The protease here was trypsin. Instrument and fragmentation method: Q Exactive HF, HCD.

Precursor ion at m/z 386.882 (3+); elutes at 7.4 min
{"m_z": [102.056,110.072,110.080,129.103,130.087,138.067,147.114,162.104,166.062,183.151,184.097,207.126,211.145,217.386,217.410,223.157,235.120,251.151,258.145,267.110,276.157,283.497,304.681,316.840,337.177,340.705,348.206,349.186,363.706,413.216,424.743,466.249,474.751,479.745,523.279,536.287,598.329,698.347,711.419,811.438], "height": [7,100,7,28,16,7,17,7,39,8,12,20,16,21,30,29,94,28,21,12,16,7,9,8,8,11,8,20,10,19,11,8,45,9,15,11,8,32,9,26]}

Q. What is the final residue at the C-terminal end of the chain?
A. Lysine, symbol K.

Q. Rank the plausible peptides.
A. LPHLGK[Succinyl]HEK
Match confidence: very strong, 99%

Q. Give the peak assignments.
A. Imm-E 102.056; Imm-H 110.072; y1-H2O 129.103; y1-NH3 130.087; y1 147.114; a2 183.151; int PH-CO 207.126; b2 211.145; int HL-CO 223.157; int PH 235.120; int HL 251.151; y2-H2O 258.145; int HE 267.110; y2 276.157; b3 348.206; y8³⁺ 349.186; y3 413.216; y7²⁺ 474.751; y8²⁺ 523.279; int HLGK[Succinyl] 536.287; y5 698.347; y6 811.438